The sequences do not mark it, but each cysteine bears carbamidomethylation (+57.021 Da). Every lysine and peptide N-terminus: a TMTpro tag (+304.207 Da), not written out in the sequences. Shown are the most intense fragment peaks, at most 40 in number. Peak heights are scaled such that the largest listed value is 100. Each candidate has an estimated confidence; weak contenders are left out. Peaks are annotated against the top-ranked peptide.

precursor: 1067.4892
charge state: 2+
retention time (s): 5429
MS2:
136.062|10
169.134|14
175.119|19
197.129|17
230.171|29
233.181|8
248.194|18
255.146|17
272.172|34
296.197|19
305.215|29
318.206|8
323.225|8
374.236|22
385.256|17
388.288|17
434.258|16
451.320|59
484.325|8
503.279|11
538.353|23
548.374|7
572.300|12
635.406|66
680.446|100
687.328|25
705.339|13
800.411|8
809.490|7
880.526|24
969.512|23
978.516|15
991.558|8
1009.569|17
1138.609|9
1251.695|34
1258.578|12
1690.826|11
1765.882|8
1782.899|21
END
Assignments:
* 175.12 = y1 +R
* 272.17 = y2 +P
* 385.26 = y3 +I
* 484.33 = y4 +V
* 680.45 = y6 +PV
* 809.49 = y7 +E
* 880.53 = y8 +A
* 1009.57 = y9 +E
* 1138.61 = y10 +E
* 1251.70 = y11 +L
* 255.15 = y2-NH3
* 991.56 = y9-H2O
* 503.28 = b2-H3PO4
* 296.20 = internal PVV
* 305.22 = intact tag
Likeliest peptide: S[+79.9663]ES[+79.9663]DLEEAEPVVIPR (prob. 0.99)
PTMs: phosphorylation on S1 and phosphorylation on S3
Chemical formula: C79[13C]7H143N19[15N]2O37P2
Theoretical neutral mass: 2132.9605 Da
Precursor mass error: +1.6 ppm
Explained intensity: 43%
Backbone bonds with an ion: 10 of 14
From protein: DNA topoisomerase 2-beta (Top2b, Q64511)
Protein positions: 1330-1344
Species: Mus musculus
Measured neutral mass: 2132.964 Da
Order not fixed by the main ion series: S1-D4, P10-V11

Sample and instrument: The sample was obtained from Mus musculus. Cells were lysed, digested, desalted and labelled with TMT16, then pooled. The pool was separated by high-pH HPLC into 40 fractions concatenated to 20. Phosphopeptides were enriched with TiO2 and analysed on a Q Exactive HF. Experimental condition: run type: fraction series; material: leukemia cells from xenograft; health: CRLF2-rearranged Ph-like B-cell acute lymphoblastic leukemia; treatment: ruxolitinib in vivo; extract: TiO2 phosphopeptide enrichment; mixed channels: ruxolitinib 0, 3, 7, 28, 56 days in two xenograft models; fraction: 4. Proteolysis: trypsin. Fragmentation by HCD; spectra measured on Q Exactive HF.